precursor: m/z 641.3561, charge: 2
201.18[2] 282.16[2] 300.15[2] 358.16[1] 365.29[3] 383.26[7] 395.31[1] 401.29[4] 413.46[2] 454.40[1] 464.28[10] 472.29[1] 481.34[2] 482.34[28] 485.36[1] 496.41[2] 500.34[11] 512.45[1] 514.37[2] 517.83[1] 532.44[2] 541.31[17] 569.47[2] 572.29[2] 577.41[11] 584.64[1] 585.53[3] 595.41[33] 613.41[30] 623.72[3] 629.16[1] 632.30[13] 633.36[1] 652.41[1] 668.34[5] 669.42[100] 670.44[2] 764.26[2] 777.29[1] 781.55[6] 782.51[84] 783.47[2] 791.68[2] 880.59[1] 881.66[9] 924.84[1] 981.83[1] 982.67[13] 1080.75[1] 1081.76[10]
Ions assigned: 669.42 y6 | 782.51 y7 +L | 881.66 y8 +V | 982.67 y9 +T | 1081.76 y10 +V | 541.31 y10^2 | 300.15 b3 +TVV | 401.29 b4 +T | 500.34 b5 +V | 613.41 b6 +L | 532.44 y10-H2O^2 | 383.26 b4-H2O | 482.34 b5-H2O | 595.41 b6-H2O | 585.53 a6 | 632.30 parent-H2O^2 | 670.44 y6 13C | 783.47 y7 13C
Peptide call: TVVTVLPSNGER(+10)
Chance of being right: 99%
Molecular formula: C48[13C]6H94N12[15N]4O19; Error: +1.0 ppm; Matched intensity: 83%; Cleavages seen: 5 of 11; From protein: Cysteine synthase (cysK, P63870); Taxon: Staphylococcus aureus; Measured neutral mass: 1280.698 Da

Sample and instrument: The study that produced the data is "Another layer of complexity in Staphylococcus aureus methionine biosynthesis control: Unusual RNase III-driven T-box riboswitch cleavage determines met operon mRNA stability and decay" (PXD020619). Source species: Staphylococcus aureus subsp. aureus str. Newman. Protein cleavage by trypsin. Fragmented using CID. Expect fragment mass errors of up to 0.5 m/z.